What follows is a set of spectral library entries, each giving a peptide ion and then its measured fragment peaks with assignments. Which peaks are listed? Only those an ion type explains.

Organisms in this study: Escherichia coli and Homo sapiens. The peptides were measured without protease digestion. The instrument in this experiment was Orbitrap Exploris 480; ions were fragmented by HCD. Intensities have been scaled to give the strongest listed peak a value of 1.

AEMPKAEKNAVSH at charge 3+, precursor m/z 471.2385
110.071 / 0.754 (H immonium)
156.077 / 0.761 (y1)
173.092 / 1.000 (a2)
201.087 / 0.876 (b2)
225.100 / 0.181 (y2-H2O)
226.155 / 0.292 (int(PK))
243.109 / 0.464 (y2)
342.177 / 0.124 (y3)
404.546 / 0.065 (y11^3)
426.234 / 0.089 (int(PKAE))
457.274 / 0.051 (int(KAEK))
483.265 / 0.055 (y9-H2O^2)
492.267 / 0.174 (y9^2)
527.258 / 0.154 (y5)
531.793 / 0.066 (y10-H2O^2)
540.794 / 0.720 (y10^2)
554.327 / 0.131 (int(PKAEK))
557.278 / 0.056 (b5)
606.311 / 0.357 (y11^2)
655.352 / 0.123 (y6)
661.831 / 0.074 (y12-H2O^2)
670.839 / 0.120 (y12^2)
784.397 / 0.105 (y7)
855.431 / 0.328 (y8)
1080.569 / 0.055 (y10)
Assignment confidence: 0.99